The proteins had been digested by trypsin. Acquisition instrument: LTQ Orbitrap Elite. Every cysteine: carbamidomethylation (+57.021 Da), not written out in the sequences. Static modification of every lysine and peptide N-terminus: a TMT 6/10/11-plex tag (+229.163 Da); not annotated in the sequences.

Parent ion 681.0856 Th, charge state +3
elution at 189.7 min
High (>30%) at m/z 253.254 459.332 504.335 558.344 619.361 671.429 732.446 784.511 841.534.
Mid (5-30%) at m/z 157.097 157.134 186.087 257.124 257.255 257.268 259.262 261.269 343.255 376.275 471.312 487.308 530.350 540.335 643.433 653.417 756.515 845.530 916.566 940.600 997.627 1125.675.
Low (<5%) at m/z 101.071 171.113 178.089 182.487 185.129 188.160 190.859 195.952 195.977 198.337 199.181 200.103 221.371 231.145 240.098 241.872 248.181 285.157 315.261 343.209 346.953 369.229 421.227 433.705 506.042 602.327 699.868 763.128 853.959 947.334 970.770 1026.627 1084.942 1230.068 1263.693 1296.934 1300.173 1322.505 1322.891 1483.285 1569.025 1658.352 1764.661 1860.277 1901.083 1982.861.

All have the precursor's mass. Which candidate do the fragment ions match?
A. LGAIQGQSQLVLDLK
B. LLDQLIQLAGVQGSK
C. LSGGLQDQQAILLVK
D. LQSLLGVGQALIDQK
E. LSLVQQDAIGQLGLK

D: LQSLLGVGQALIDQK.

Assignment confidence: confident
Annotated peaks: 841.534 b(6) | 671.429 b(4) | 619.361 y(3) | 784.511 b(5) | 732.446 y(4) | 504.335 y(2) | 558.344 b(3) | 376.275 y(1) | 940.600 b(7) | 845.530 y(5) | 997.627 b(8) | 186.087 int. GQ | 471.312 b(2) | 643.433 a(4) | 343.255 b(1) | 487.308 y(2)-NH3 | 257.124 int. GQA | 916.566 y(6) | 157.097 int. GV | 1125.675 b(9) | 540.335 b(3)-H2O | 653.417 b(4)-H2O | 756.515 a(5) | 157.134 int. AL-CO | 530.350 a(3) | 101.071 immonium Q | 285.157 int. VGQ | 185.129 int. AL | 200.103 int. QA | 315.261 a(1) | 171.113 int. LG